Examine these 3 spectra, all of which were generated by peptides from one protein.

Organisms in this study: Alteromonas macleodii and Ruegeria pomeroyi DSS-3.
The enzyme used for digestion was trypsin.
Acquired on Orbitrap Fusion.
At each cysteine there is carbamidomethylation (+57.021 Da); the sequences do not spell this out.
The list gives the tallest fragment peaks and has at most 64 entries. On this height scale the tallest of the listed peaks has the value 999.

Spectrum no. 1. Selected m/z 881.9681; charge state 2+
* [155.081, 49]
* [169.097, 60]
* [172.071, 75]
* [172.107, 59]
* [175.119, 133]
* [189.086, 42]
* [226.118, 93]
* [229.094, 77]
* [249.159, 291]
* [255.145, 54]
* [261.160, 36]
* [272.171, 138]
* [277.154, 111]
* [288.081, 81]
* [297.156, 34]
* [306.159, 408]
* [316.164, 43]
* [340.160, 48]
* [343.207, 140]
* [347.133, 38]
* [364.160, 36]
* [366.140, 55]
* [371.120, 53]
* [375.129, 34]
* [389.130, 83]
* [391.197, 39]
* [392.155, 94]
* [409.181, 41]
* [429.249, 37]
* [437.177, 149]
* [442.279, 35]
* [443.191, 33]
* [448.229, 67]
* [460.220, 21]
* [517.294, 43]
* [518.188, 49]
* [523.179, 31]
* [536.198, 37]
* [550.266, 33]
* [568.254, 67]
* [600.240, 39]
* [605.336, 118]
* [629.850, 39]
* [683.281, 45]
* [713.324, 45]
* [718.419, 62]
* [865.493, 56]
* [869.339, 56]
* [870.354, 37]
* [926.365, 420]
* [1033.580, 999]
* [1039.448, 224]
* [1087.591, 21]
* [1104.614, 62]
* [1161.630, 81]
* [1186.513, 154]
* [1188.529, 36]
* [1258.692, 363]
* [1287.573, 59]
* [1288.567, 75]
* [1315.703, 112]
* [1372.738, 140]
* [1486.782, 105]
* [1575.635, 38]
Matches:
- YLNGGPGAPAFIYVAPR 0.99
Assigned peaks: y1 +R = 175.119, y2 +P = 272.171, y3 +A = 343.207, y4 +V = 442.279, y5 +Y = 605.336, y6 +I = 718.419, y7 +F = 865.493, y9 +PA = 1033.580, y9++ = 517.294, y10 +A = 1104.614, y11 +G = 1161.630, y12 +P = 1258.692, y12++ = 629.850, y13 +G = 1315.703, y14 +G = 1372.738, y15 +N = 1486.782, b2 +YL = 277.154, b3 +N = 391.197, y2-NH3 = 255.145, y10-NH3 = 1087.591, b8-NH3 = 713.324, a2 = 249.159, int(GP) = 155.081, int(AP) = 169.097, int(NG) = 172.071, int(PGA) = 226.118, int(NGG) = 229.094, int(FI) = 261.160, int(GAPA) = 297.156, int(PAF) = 316.164, int(PAFI) = 429.249

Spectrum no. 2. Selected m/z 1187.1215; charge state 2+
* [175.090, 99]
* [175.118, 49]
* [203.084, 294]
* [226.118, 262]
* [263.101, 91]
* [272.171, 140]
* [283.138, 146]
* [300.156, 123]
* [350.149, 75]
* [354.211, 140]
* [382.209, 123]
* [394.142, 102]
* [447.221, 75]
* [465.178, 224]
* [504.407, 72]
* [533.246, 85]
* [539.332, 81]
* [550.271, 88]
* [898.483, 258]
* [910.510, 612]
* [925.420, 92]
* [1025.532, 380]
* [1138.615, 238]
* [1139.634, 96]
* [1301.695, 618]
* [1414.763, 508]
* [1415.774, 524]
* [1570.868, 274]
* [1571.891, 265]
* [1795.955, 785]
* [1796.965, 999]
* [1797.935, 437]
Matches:
- AMFDLPQGVLYLDGNSLGPLPR 0.99
Assigned peaks: y1 +R = 175.118, y2 +P = 272.171, y5 +GPL = 539.332, y9 = 910.510, y10 +D = 1025.532, y11 +L = 1138.615, y13 +LY = 1414.763, y17 = 1795.955, y17++ = 898.483, b2 +AM = 203.084, b3 +F = 350.149, b4 +D = 465.178, a2 = 175.090, int(PQ) = 226.118, int(FD) = 263.101, int(PQG) = 283.138, int(PQGV) = 382.209, int(MFD) = 394.142, y13 isotope = 1415.774, y17 isotope = 1796.965

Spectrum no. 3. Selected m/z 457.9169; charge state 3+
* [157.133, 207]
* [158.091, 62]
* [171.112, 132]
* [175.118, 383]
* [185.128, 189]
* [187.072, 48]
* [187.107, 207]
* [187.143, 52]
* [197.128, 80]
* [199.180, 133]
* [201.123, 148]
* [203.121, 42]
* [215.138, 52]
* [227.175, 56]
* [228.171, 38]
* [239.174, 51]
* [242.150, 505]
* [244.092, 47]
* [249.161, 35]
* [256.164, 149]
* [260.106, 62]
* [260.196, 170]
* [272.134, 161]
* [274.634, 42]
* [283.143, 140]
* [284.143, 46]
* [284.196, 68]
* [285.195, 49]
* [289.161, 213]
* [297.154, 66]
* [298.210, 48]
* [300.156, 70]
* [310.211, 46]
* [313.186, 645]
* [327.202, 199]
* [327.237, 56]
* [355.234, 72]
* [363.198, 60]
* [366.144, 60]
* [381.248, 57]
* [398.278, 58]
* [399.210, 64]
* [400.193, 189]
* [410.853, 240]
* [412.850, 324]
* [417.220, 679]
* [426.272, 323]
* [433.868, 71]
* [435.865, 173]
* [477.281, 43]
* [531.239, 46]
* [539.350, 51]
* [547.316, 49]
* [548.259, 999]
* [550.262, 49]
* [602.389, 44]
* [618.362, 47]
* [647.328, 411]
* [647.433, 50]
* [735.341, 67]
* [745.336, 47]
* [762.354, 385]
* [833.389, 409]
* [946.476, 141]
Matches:
- AAVAIIADVMQNR 0.99
Assigned peaks: y1 +R = 175.118, y2 +N = 289.161, y3 +Q = 417.220, y4 +M = 548.259, y4++ = 274.634, y5 +V = 647.328, y6 +D = 762.354, y7 +A = 833.389, y8 +I = 946.476, b3 +AAV = 242.150, b4 +A = 313.186, b5 +I = 426.272, b6 +I = 539.350, y1-NH3 = 158.091, y2-NH3 = 272.134, y3-H2O = 399.210, y3-NH3 = 400.193, a5 = 398.278, int(AI-CO) = 157.133, int(AV) = 171.112, int(AI) = 185.128, int(AD) = 187.072, int(II-CO) = 199.180, int(II) = 227.175, int(MQ) = 260.106, int(VAI) = 284.196, int(AII) = 298.210, int(IAD) = 300.156, int(AVAI) = 355.234

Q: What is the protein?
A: Kynureninase (kynU, Q5LPM4, Ruegeria pomeroyi).

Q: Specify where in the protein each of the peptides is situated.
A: AMFDLPQGVLYLDGNSLGPLPR (13-34), YLNGGPGAPAFIYVAPR (215-231), AAVAIIADVMQNR (375-387).

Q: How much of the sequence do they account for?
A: 13% coverage, from 52 of 401 residues.